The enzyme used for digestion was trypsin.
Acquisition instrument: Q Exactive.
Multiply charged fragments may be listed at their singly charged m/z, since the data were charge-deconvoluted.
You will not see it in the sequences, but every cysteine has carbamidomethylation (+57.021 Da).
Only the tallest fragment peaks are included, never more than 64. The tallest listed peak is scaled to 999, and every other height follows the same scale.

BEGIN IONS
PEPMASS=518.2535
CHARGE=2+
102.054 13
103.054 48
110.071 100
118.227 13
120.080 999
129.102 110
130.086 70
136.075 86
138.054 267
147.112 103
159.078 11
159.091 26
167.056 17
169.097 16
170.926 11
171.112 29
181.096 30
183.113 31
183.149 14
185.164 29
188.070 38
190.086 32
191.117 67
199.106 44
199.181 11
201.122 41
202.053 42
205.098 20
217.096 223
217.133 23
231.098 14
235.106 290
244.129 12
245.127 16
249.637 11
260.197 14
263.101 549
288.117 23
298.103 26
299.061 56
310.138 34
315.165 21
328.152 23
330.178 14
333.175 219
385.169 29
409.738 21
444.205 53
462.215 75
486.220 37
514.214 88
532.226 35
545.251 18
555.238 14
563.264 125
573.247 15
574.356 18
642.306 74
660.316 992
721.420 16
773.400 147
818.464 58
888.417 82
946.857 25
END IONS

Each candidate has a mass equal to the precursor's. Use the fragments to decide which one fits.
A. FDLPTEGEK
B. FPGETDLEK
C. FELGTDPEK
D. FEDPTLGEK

Candidate A: FDLPTEGEK.

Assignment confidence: confident
Peak assignments: {"102.054": "imm E", "120.080": "imm F", "129.102": "y1-H2O+", "130.086": "y1-NH3+", "147.112": "y1+", "171.112": "internal-PT-CO", "181.096": "internal-PT-H2O", "199.106": "internal-PT", "231.098": "internal-TE", "235.106": "a2+", "263.101": "b2+", "288.117": "internal-TEG", "315.165": "y3-H2O+", "333.175": "y3+", "385.169": "internal-PTEG", "444.205": "y4-H2O+", "462.215": "y4+", "514.214": "internal-PTEGE", "545.251": "y5-H2O+", "563.264": "y5+", "642.306": "y6-H2O+", "660.316": "y6+", "773.400": "y7+"}